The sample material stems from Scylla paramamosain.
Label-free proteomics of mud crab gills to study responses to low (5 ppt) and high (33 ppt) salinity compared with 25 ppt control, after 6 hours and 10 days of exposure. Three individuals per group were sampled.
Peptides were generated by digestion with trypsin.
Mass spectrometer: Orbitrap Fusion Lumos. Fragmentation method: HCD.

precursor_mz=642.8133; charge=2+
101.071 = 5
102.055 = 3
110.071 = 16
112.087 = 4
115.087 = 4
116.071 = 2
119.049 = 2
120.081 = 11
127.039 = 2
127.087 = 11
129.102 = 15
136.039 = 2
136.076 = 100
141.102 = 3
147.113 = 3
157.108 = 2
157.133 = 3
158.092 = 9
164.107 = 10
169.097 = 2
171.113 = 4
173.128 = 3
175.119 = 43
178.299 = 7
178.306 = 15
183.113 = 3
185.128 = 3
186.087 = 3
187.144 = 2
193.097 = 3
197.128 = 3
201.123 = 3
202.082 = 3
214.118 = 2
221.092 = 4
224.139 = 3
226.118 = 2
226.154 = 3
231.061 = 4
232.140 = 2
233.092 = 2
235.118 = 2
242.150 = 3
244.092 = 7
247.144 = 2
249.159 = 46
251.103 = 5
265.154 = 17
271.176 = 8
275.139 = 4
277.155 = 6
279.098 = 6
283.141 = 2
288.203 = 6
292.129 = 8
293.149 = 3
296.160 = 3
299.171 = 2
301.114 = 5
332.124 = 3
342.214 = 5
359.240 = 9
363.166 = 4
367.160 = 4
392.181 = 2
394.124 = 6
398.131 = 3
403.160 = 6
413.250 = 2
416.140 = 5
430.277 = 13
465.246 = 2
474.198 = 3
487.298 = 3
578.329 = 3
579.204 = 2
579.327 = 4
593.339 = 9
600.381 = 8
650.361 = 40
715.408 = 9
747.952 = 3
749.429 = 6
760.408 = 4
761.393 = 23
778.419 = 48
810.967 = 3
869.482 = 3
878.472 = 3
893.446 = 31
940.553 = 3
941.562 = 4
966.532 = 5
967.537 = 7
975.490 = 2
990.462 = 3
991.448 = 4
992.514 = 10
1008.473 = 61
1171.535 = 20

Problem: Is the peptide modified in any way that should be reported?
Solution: No, nothing to report.

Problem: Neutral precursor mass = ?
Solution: First m/z − 1.00728, then × 2: 1283.612 Da.

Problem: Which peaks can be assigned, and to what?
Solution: 136.076 = immonium Y, 1008.473 = y9, 778.419 = y7, 249.159 = a2, 175.119 = y1, 650.361 = y6, 893.446 = y8, 761.393 = y7-NH3, 1171.535 = y10, 430.277 = y4, 593.339 = y5, 359.240 = y3, 158.092 = y1-NH3, 292.129 = internal-GYA, 271.176 = y2-NH3, 244.092 = internal-DQ, 288.203 = y2, 394.124 = internal-YDD, 277.155 = b2, 279.098 = internal-YD, 301.114 = internal-DQG, 416.140 = internal-DDQG, 101.071 = immonium Q, 342.214 = y3-NH3, 251.103 = internal-YD-CO, 991.448 = y9-NH3, 231.061 = internal-DD, 221.092 = internal-GY, 363.166 = internal-GYAA, 112.087 = immonium R-NH3, 193.097 = internal-GY-CO, 185.128 = internal-AL, 990.462 = y9-H2O, 186.087 = internal-QG, 157.133 = internal-AL-CO, 392.181 = b3, 157.108 = y1-H2O, 413.250 = y4-NH3

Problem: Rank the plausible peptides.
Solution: LYDDQGYAALR
Estimated confidence: 99%

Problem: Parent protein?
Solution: Translocon-associated protein subunit delta (O3P69_010882, A0AAW0TG17), residues 100 to 110.

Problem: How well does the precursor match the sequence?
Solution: Calculated m/z: 642.8146; error: -2.0 ppm.

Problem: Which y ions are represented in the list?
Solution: y1, y2, y3, y4, y5, y6, y7, y8, y9 and y10.

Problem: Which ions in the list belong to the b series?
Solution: b2 and b3.